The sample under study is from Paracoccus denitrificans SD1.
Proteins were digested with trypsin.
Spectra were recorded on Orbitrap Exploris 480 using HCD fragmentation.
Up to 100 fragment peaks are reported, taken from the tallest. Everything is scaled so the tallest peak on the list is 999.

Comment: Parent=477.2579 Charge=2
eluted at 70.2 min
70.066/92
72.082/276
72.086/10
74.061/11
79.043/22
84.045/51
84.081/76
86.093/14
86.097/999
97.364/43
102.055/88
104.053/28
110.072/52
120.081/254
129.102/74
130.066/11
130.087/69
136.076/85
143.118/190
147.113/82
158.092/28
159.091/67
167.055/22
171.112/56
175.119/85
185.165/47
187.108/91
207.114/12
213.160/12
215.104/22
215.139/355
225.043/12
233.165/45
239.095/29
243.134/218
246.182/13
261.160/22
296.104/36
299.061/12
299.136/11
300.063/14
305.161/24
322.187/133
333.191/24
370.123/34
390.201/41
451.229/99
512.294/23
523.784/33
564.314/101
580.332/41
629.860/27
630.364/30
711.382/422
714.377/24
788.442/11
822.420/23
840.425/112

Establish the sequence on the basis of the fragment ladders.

Since the precursor at m/z 477.2579 has charge 2+, its neutral mass is 952.501 Da.

y ladder (C-terminus first), start = water + proton (19.018):
y1 175.119: +156.101 = R
y2 322.187: +147.068 = F
y3 451.229: +129.042 = E
y4 564.314: +113.085 = L/I
y5 711.382: +147.068 = F
y6 840.425: +129.043 = E
From the last y ion up to MH+: 113.08 = L/I

The b ladder begins at 1.007 (a proton) and is read from the N-terminus:
b2 243.134: +242.127 = a gap (could be E + L/I, or K + N, in either order)
b3 390.201: +147.067 = F

Spectrum assigned to LEFIEFR (calc. 952.502 Da). These steps cannot tell L from I.

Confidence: firm, 99%
What each peak is: 84.045 [imm E-18] | 86.097 [imm L/I] | 102.055 [imm E] | 120.081 [imm F] | 158.092 [y1-17] | 175.119 [y1] | 215.139 [a2] | 233.165 [internal FI-28] | 243.134 [b2] | 261.160 [internal FI] | 305.161 [y2-17] | 322.187 [y2] | 390.201 [b3] | 451.229 [y3] | 564.314 [y4] | 711.382 [y5] | 822.420 [y6-18] | 840.425 [y6]